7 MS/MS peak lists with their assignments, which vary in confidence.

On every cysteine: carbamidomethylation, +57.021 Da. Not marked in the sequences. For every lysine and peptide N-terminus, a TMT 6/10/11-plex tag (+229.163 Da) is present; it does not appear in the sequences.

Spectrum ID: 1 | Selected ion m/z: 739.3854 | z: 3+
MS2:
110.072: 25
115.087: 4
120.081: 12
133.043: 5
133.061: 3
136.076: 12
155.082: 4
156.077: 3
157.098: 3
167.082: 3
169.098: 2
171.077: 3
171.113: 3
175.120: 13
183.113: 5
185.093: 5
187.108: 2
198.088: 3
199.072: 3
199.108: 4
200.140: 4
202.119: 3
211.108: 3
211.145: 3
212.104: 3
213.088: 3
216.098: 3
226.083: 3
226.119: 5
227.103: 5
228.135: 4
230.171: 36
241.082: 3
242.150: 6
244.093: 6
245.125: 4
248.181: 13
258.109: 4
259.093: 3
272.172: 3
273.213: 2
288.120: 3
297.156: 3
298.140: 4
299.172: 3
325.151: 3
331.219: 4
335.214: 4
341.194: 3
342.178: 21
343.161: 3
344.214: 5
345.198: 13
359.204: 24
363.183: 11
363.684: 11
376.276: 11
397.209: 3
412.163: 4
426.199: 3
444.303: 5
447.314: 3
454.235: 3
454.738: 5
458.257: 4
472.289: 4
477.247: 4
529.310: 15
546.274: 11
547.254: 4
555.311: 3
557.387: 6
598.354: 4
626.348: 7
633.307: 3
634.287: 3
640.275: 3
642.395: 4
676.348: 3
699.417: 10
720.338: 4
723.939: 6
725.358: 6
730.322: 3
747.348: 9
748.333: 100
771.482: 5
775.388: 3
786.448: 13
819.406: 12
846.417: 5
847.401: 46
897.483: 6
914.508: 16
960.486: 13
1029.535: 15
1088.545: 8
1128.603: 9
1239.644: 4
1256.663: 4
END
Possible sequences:
1. N[+0.9840]SNSN[+0.9840]VIQVDQSGLGLPSR 0.55
2. N[+0.9840]SN[+0.9840]SNVIQVDQSGLGLPSR 0.25
3. NSN[+0.9840]SN[+0.9840]VIQVDQSGLGLPSR 0.20
Too few site-determining ions to place the modification firmly.
Taxon: Mus musculus
Matched peaks, taking the likeliest candidate: b5 = 748.33; b6 = 847.40; cleaved tag = 230.17; y3 = 359.20; y3-NH3 = 342.18; y9 = 914.51; y10 = 1029.54; y5 = 529.31; b1 = 345.20; b7 = 960.49; y8 = 786.45; y1 = 175.12; a6 = 819.41; b3 = 546.27; y7 = 699.42; y11 = 1128.60; b8 = 1088.55; y9-NH3 = 897.48; internal DQ = 244.09; internal IQ = 242.15; internal PS = 185.09; y6 = 642.40; y4-NH3^2 = 228.14; y4 = 472.29; a5 = 720.34; y12 = 1256.66; y2-NH3 = 245.13; y12-NH3 = 1239.64; b4 = 633.31; internal PS-CO = 157.10; internal QS = 216.10; internal GL = 171.11; internal LP = 211.15; internal QVD = 343.16; b5-H2O = 730.32; internal QS-H2O = 198.09; y3-H2O = 341.19; internal PS-H2O = 167.08

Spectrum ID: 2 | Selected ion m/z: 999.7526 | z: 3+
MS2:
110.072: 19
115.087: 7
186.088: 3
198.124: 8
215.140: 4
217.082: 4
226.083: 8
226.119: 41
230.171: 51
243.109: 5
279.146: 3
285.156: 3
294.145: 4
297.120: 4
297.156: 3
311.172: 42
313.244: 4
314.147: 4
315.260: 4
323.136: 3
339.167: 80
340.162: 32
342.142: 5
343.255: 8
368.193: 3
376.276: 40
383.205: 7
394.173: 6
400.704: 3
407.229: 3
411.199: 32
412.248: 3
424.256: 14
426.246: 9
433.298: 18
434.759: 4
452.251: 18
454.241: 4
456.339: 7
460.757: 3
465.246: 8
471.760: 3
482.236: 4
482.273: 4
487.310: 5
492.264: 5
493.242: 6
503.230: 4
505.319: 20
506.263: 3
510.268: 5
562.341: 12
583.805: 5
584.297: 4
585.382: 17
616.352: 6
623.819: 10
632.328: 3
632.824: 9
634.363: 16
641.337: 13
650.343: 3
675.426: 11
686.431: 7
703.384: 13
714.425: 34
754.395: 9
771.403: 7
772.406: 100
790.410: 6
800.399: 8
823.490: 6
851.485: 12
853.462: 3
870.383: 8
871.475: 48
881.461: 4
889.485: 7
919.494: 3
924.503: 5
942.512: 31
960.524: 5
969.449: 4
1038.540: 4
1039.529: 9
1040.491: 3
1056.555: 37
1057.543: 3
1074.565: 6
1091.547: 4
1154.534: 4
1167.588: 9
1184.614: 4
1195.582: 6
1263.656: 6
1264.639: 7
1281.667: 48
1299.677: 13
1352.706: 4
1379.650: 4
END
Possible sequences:
1. LLEEHCS[+79.9663]SSS[+79.9663]EEEGDEDLEGK 0.25
2. LLEEHCS[+79.9663]SS[+79.9663]SEEEGDEDLEGK 0.25
3. LLEEHCSS[+79.9663]SS[+79.9663]EEEGDEDLEGK 0.20
4. LLEEHCSS[+79.9663]S[+79.9663]SEEEGDEDLEGK 0.20
Too few site-determining ions to place the modification firmly.
Matched peaks, taking the likeliest candidate: cleaved tag = 230.17; y1 = 376.28; b4 = 714.43; imm. H = 110.07; y2 = 433.30; b3 = 585.38; b5 = 851.49; y3 = 562.34; y4 = 675.43; b5^2 = 426.25; b1 = 343.26; b2 = 456.34; a4 = 686.43; a5 = 823.49; a1 = 315.26; y8 = 1091.55; b6^2 = 506.26; y6 = 919.49

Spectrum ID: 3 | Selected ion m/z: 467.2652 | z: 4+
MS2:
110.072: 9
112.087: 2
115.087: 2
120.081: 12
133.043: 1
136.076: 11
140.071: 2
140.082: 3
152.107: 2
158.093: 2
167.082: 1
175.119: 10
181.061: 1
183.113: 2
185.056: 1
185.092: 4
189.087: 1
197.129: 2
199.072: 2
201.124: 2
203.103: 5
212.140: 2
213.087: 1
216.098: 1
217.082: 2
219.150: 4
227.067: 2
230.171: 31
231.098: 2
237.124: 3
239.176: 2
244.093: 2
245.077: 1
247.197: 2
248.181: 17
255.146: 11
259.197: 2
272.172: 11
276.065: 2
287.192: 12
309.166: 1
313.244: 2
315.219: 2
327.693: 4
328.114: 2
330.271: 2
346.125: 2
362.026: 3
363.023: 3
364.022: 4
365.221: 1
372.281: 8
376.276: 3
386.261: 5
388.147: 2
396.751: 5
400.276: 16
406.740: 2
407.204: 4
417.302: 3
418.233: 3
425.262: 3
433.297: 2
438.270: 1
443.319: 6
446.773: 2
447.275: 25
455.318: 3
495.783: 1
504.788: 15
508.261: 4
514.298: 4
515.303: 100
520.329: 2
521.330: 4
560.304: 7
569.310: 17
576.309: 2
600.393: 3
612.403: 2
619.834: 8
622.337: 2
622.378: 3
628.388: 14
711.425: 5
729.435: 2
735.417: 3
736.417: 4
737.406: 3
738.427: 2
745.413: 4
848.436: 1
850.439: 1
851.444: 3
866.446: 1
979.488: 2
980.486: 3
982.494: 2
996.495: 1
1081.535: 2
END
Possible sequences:
1. GLN[+0.9840]LTEDTYKPR 0.99
Modifications: deamidation on N3; Elemental formula: C77[13C]8H138N18[15N]2O26; Error: +0.9 ppm; Bond coverage: 11 of 11; Taxon: Mus musculus
Matched peaks: b3 = 515.30; cleaved tag = 230.17; y5^2 = 447.28; y7^2 = 569.31; b2 = 400.28; y6^2 = 504.79; b4 = 628.39; b1 = 287.19; imm. Y = 136.08; y2 = 272.17; y2-NH3 = 255.15; y1 = 175.12; a2 = 372.28; y8^2 = 619.83; y7-H2O^2 = 560.30; b5-H2O = 711.43; internal TE-CO = 203.10; y4^2 = 396.75; internal YK = 521.33; internal TYK = 622.38; internal DTYK = 737.41; internal KP = 455.32; a4 = 600.39; imm. R-NH3 = 112.09; y3^2 = 315.22; y3-NH3 = 612.40; internal ED-H2O = 227.07; y1-NH3 = 158.09; b5 = 729.44; internal TE = 231.10; internal TED-H2O = 328.11; internal TED = 346.13; a1 = 259.20; internal DT-H2O = 199.07; internal DT = 217.08; internal ED = 245.08; internal DT-CO = 189.09; y5-H2O^2 = 438.27; y6-H2O^2 = 495.78; internal TE-H2O = 213.09

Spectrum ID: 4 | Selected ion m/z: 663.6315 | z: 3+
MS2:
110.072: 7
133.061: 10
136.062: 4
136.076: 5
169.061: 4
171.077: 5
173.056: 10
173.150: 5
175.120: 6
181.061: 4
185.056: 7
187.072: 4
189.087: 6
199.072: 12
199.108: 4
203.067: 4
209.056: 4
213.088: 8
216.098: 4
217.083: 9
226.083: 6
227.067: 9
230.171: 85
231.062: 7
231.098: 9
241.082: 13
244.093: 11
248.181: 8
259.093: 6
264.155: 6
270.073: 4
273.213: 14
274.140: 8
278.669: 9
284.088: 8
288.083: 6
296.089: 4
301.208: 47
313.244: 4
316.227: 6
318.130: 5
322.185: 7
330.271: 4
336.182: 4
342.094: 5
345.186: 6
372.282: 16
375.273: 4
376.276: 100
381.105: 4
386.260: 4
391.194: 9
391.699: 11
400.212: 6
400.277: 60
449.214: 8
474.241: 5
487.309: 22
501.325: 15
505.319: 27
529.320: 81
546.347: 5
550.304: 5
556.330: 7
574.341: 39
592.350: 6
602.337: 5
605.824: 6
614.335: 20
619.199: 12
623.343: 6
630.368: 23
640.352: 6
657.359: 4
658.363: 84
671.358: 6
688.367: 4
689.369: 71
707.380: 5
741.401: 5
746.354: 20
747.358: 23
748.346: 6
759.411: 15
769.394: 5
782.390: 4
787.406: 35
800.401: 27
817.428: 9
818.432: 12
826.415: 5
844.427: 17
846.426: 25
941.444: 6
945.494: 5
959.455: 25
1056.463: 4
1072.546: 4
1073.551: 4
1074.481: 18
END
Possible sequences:
1. AVEEQ[+0.9840]GDDQDS[+79.9663]EK 0.99
Modifications: deamidation on Q5 and phosphorylation on S11; Elemental formula: C72[13C]8H128N17[15N]2O37P; Error: +3.1 ppm; Bond coverage: 10 of 12; Taxon: Mus musculus
Matched peaks: y1 = 376.28; cleaved tag = 230.17; b4 = 658.36; b3 = 529.32; y4-H3PO4 = 689.37; b2 = 400.28; b1 = 301.21; y3-H3PO4 = 574.34; b5 = 787.41; y2 = 505.32; b7 = 959.46; a4 = 630.37; y2-H2O = 487.31; b8 = 1074.48; b6 = 844.43; a2 = 372.28; a5 = 759.41; a3 = 501.33; a1 = 273.21; internal EE-H2O = 241.08; internal DQ = 244.09; internal GD = 173.06; y5-H3PO4 = 817.43; internal EE-CO = 231.10; internal DD = 231.06; b4-H2O = 640.35; internal GDD = 288.08; b7-H2O = 941.44; internal EE = 259.09; y4-H3PO4^2 = 345.19; b5-H2O = 769.39; b6-H2O = 826.42; internal DD-CO = 203.07; internal DQ-CO = 216.10; b8-H2O = 1056.46; internal Q[+0.9840]G = 187.07

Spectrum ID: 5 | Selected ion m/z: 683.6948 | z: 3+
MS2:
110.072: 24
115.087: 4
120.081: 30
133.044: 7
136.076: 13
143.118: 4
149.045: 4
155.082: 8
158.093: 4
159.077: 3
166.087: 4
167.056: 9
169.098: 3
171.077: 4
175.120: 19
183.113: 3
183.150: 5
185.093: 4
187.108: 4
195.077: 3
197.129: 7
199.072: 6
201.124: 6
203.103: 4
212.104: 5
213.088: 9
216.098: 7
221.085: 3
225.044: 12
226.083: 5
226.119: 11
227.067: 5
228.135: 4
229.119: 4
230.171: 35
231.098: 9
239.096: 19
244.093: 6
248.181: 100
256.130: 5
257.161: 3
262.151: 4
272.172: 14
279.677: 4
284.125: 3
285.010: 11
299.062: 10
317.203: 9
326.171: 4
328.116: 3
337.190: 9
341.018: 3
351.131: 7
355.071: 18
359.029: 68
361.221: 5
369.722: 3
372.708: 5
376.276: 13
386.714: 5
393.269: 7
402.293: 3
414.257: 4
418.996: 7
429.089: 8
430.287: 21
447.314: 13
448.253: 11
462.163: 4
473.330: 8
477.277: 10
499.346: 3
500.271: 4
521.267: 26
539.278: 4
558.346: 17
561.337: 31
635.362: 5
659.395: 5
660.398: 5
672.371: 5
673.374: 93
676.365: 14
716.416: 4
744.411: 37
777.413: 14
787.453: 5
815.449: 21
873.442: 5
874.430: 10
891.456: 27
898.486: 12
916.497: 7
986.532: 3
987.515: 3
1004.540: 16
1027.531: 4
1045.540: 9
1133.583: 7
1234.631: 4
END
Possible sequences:
1. SLQDAATQ[+0.9840]LNTN[+0.9840]LSSVR 0.99
Modifications: deamidation on Q8 and deamidation on N12; Elemental formula: C82[13C]4H146N23[15N]O33; Error: +1.8 ppm; Bond coverage: 15 of 16; Taxon: Mus musculus
Matched peaks: b4 = 673.37; b5 = 744.41; cleaved tag = 230.17; y5 = 561.34; y8 = 891.46; b6 = 815.45; b2 = 430.29; y1 = 175.12; b3 = 558.35; y9 = 1004.54; y7 = 777.41; y6 = 676.37; b7-H2O = 898.49; y4 = 448.25; y8-NH3 = 874.43; b8 = 1045.54; b1 = 317.20; y10 = 1133.58; b7 = 916.50; a6 = 787.45; y3 = 361.22; y8-H2O = 873.44; y11 = 1234.63; b8-H2O = 1027.53; y1-NH3 = 158.09; a5 = 716.42; y9-NH3 = 987.52; y2-NH3 = 257.16; a2 = 402.29; y9-H2O = 986.53

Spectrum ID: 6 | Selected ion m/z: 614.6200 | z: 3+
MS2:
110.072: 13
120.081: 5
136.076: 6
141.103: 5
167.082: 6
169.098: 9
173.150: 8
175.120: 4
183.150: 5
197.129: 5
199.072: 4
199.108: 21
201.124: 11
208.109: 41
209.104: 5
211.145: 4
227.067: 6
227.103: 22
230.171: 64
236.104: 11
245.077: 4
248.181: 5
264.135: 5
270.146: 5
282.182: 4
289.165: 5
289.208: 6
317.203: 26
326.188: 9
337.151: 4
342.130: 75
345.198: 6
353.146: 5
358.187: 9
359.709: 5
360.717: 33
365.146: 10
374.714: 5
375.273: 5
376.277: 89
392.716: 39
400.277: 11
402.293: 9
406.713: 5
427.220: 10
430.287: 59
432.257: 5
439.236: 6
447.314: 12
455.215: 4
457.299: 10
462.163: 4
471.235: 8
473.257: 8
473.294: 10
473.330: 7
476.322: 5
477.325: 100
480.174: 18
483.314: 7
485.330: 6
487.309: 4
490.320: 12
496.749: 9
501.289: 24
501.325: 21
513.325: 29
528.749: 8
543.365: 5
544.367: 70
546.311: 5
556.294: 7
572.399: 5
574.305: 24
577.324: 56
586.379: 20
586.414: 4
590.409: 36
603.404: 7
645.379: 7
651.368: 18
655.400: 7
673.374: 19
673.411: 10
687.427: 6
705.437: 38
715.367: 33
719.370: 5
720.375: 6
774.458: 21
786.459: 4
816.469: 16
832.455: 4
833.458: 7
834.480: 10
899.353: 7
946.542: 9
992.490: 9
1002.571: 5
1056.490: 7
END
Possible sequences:
1. SLM[+15.9949]S[+79.9663]S[+79.9663]PEDLTK 0.99
Modifications: oxidation on M3, phosphorylation on S4 and phosphorylation on S5; Elemental formula: C66[13C]8H128N14[15N]2O31P2S; Error: +2.5 ppm; Bond coverage: 8 of 10; Taxon: Mus musculus
Matched peaks: y2 = 477.33; y1 = 376.28; internal PED = 342.13; cleaved tag = 230.17; b2 = 430.29; b3 = 577.32; y4 = 705.44; y3 = 590.41; b3-CH4SO = 513.33; b1 = 317.20; y5-H2O = 816.47; y5 = 834.48; a2 = 402.29; a1 = 289.21; y4-H2O = 687.43; y3-H2O = 572.40; internal PEDL = 455.22

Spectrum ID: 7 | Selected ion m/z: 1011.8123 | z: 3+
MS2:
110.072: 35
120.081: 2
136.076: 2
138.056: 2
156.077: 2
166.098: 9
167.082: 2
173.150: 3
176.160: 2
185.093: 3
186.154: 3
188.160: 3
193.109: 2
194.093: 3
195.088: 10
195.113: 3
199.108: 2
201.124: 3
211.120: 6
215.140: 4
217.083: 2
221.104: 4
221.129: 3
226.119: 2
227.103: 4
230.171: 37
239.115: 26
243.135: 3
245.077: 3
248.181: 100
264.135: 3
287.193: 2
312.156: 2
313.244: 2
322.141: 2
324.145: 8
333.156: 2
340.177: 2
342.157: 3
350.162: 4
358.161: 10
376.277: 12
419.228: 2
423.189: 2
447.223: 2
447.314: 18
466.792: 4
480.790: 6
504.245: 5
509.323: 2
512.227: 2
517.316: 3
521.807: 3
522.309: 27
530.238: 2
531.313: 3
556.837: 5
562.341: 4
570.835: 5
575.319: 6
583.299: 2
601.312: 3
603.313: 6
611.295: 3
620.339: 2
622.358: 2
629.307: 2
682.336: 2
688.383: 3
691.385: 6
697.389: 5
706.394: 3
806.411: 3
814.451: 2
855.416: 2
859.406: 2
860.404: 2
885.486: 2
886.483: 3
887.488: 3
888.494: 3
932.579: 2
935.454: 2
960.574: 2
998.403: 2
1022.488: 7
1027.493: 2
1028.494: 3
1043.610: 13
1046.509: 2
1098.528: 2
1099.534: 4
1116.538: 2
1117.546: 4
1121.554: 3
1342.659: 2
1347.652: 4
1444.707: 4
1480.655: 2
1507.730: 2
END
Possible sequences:
1. GCGVKT[+79.9663]PPSS[+79.9663]PPEVSEDEDAK 0.80
2. GCGVKT[+79.9663]PPS[+79.9663]SPPEVSEDEDAK 0.20
Too few site-determining ions to place the modification firmly.
Taxon: Mus musculus
Matched peaks, taking the likeliest candidate: cleaved tag = 230.17; b6-H3PO4^2 = 522.31; y2 = 447.31; b6-H3PO4 = 1043.61; y1 = 376.28; y7 = 1022.49; b4 = 603.31; a4 = 575.32; b5^2 = 480.79; y4 = 691.39; b3 = 504.25; b7-H3PO4^2 = 570.84; y3 = 562.34; y11 = 1444.71; y10 = 1347.65; y5 = 806.41; y8 = 1121.55; b2 = 447.22; a2 = 419.23; b5 = 960.57; y6 = 935.45; b1 = 287.19; a5 = 932.58

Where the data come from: Biological source: Mus musculus. The study examines signaling changes underlying beta-cell dysfunction in obese diabetic db/db mice and their recovery toward a normal phenotype when moved from a hyperglycemic to a euglycemic environment. Pancreatic islets from db/db and wild-type mice were profiled by TMT-based quantitative phosphoproteomics and sialylated N-glycopeptide proteomics.